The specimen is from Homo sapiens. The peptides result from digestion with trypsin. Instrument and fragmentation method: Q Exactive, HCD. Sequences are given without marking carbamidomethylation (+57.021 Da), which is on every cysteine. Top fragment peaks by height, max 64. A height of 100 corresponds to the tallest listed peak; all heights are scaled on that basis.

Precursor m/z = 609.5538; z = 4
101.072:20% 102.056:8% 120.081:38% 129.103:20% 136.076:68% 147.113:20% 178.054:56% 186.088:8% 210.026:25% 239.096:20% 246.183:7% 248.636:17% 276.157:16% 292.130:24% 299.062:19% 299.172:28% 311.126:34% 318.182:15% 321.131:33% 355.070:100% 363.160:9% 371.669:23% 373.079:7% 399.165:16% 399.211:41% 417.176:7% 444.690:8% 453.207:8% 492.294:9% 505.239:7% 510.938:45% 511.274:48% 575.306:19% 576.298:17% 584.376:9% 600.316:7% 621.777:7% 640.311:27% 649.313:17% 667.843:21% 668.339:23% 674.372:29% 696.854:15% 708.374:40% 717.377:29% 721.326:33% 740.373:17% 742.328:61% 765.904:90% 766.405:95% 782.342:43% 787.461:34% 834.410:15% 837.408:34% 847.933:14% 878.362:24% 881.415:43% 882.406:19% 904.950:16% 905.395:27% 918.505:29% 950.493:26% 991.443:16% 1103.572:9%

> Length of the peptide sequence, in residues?
Its length is 20 residues.

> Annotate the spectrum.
[(147.113, "y1 +K"), (246.183, "y2 +V"), (584.376, "y5 +PQL"), (667.843, "y11²⁺"), (717.377, "y12²⁺ +V"), (765.904, "y13²⁺ +P"), (510.938, "y13³⁺"), (904.950, "y15²⁺ +DY"), (399.211, "b3 +QRN"), (248.636, "b4²⁺ +P"), (742.328, "b6 +MD"), (371.669, "b6²⁺"), (905.395, "b7 +Y"), (782.342, "b13²⁺"), (129.103, "y1-H2O"), (708.374, "y12-H2O²⁺"), (363.160, "b6-NH3²⁺"), (444.690, "b7-NH3²⁺"), (101.072, "a1"), (102.056, "imm(E)"), (120.081, "imm(F)"), (136.076, "imm(Y)"), (511.274, "y13³⁺ isotope"), (668.339, "y11²⁺ isotope"), (766.405, "y13²⁺ isotope")]

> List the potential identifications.
QRNPMDYPVEDAFCKPQLVK (prob. 99%)

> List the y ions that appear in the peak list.
y1, y2, y5, y11, y12, y13 and y15.

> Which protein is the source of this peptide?
Retinoic acid-induced protein 3 (GPRC5A, Q8NFJ5), residues 271 to 290.